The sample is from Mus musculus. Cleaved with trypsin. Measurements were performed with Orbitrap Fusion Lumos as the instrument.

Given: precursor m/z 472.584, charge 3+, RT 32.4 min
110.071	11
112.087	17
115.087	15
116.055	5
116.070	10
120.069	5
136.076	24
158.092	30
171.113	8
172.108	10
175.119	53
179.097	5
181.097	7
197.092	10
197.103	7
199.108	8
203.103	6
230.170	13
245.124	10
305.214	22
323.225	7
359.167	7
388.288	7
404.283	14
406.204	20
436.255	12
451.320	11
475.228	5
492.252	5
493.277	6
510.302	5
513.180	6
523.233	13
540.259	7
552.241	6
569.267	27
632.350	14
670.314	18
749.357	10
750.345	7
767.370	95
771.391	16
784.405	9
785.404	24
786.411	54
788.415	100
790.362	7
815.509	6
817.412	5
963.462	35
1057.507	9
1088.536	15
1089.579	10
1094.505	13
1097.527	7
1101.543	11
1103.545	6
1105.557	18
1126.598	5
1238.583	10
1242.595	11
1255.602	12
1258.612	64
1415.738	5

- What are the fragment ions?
  175.119 -> y_1, 406.204 -> y_4, 569.267 -> y_5, 670.314 -> y_6, 767.370 -> y_7, 436.255 -> b_1, 493.277 -> b_2, 158.092 -> y_1-17, 245.124 -> y_2-17, 552.241 -> y_5-17, 749.357 -> y_7-18, 750.345 -> y_7-17, 963.462 -> y_9-17, 632.350 -> b_3-17, 1415.738 -> precursor, 112.087 -> Imm-R-17, 136.076 -> Imm-Y, 305.214 -> whole tag

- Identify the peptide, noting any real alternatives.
  [TMTpro]-MGRPTYGSSR [99%]

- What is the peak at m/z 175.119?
  That peak, m/z 175.119, is y_1: the last residue (R), charge 1+.

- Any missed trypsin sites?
  Zero missed sites.

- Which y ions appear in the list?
  y1, y4, y5, y6 and y7.